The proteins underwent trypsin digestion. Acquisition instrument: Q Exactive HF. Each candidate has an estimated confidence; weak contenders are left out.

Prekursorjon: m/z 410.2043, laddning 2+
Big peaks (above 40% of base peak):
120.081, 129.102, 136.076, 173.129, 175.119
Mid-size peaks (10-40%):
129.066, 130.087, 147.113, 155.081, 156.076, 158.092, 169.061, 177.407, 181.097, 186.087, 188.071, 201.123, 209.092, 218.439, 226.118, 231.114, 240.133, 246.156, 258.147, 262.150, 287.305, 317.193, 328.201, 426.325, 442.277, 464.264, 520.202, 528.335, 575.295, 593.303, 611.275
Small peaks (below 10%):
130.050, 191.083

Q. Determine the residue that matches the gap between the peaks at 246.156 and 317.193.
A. A residue mass of 71.037, that of alanine (A), matches the observed gap of 71.037.

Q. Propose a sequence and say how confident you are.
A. {"EPEFAAR": "almost certain, 99%"}

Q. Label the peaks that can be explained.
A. 120.08 (F immonium), 158.09 (y1-NH3), 175.12 (y1), 209.09 (b2-H2O), 246.16 (y2), 317.19 (y3), 464.26 (y4), 575.30 (y5-H2O), 593.30 (y5)

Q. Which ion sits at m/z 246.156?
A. For m/z 246.156, the assignment is y2: the last 2 residues (AR), charge 1+.

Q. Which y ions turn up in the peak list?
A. y1, y2, y3, y4 and y5.

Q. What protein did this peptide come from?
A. Peroxiredoxin 1 (Aud_007501, A0A8E0V2G9, Aspergillus udagawae), residues 62 to 68; number of other genes with the same peptide: 4.